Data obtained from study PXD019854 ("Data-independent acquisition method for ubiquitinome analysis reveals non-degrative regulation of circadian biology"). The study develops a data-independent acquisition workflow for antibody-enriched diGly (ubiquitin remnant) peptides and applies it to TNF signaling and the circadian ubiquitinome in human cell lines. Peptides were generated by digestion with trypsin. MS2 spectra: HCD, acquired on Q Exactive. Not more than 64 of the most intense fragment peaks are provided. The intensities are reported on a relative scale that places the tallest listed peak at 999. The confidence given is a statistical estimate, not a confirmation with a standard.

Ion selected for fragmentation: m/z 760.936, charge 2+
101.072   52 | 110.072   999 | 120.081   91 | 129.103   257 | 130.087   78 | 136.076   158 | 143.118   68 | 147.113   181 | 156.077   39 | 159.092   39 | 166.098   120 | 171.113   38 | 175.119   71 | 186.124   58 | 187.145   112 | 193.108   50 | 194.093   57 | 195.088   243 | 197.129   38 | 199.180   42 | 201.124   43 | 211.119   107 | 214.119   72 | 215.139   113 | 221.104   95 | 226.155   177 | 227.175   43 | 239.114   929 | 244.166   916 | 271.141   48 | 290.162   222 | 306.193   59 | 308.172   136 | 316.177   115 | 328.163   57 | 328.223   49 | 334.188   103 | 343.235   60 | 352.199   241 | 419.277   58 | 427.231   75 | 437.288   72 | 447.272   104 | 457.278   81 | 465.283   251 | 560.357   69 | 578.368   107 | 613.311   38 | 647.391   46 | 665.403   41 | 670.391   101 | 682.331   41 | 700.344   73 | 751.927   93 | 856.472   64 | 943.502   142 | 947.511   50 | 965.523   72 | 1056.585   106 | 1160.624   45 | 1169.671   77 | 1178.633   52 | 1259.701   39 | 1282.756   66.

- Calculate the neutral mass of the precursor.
  1519.857 Da, which is the difference m/z − 1.00728 multiplied by 2.

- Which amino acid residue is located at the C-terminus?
  That is lysine (K).

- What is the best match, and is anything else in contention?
  1. HTIIISWGGVNVPK (firm)

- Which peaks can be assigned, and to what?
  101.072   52 ? | 110.072   999 immonium H | 120.081   91 ? | 129.103   257 y1-H2O | 130.087   78 y1-NH3 | 136.076   158 ? | 143.118   68 ? | 147.113   181 y1 | 156.077   39 ? | 159.092   39 immonium W | 166.098   120 ? | 171.113   38 ? | 175.119   71 ? | 186.124   58 int(VN-CO) | 187.145   112 int(TI-CO) | 193.108   50 ? | 194.093   57 ? | 195.088   243 ? | 197.129   38 int(VP) | 199.180   42 int(II-CO) | 201.124   43 int(IS) | 211.119   107 a2 | 214.119   72 int(VN) | 215.139   113 int(TI) | 221.104   95 b2-H2O | 226.155   177 y2-H2O | 227.175   43 int(II) | 239.114   929 b2 | 244.166   916 y2 | 271.141   48 int(GVN) | 290.162   222 ? | 306.193   59 ? | 308.172   136 ? | 316.177   115 ? | 328.163   57 int(GGVN) | 328.223   49 int(TII) | 334.188   103 b3-H2O | 343.235   60 y3 | 352.199   241 b3 | 419.277   58 ? | 427.231   75 ? | 437.288   72 a4 | 447.272   104 b4-H2O | 457.278   81 y4 | 465.283   251 b4 | 560.357   69 b5-H2O | 578.368   107 b5 | 613.311   38 ? | 647.391   46 b6-H2O | 665.403   41 b6 | 670.391   101 y7 | 682.331   41 ? | 700.344   73 ? | 751.927   93 prec-H2O^2 | 856.472   64 y8 | 943.502   142 y9 | 947.511   50 b9-H2O | 965.523   72 b9 | 1056.585   106 y10 | 1160.624   45 b11-H2O | 1169.671   77 y11 | 1178.633   52 b11 | 1259.701   39 b12-H2O | 1282.756   66 y12.